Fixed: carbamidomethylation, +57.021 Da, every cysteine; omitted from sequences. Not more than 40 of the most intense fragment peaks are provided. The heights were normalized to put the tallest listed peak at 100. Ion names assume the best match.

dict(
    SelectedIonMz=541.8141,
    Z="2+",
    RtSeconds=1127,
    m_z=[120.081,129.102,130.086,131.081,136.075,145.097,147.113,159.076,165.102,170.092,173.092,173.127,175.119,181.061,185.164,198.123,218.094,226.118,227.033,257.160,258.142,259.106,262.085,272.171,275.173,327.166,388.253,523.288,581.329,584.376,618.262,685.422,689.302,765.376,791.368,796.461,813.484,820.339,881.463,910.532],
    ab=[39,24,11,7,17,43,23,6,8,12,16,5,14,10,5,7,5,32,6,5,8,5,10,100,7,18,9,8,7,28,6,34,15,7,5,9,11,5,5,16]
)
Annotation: 147.113 [y1 +K], 275.173 [y2 +Q], 388.253 [y3 +L], 584.376 [y5 +PV], 685.422 [y6 +T], 813.484 [y7 +Q], 910.532 [y8 +P], 173.092 [b2 +TA], 129.102 [y1-H2O], 130.086 [y1-NH3], 257.160 [y2-H2O], 258.142 [y2-NH3], 796.461 [y7-NH3], 145.097 [a2], 327.166 [internal PQT], 523.288 [internal PQTPV]
Potential peptides:
- TAPQTPVLQK, probability 99%
Molecular formula: C48H83N13O15
Mass error: +0.5 ppm
Protein match: Myosin light chain kinase, smooth muscle (MYLK, Q15746)
Protein positions: 331-340
Taxon: Homo sapiens
Neutral mass: 1081.614 Da
Order taken from the database: T1-A2, P6-V7

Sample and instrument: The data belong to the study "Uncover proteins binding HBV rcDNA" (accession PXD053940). Sampled organism(s): Homo sapiens. Recorded for this sample: strain: HepG2-NTCP-K7; material: cell extract; time: 5 min; extract: streptavidin bead pull-down, urea elution. The peptides result from digestion with trypsin. Spectra were acquired by HCD fragmentation; the instrument was Orbitrap Exploris 480.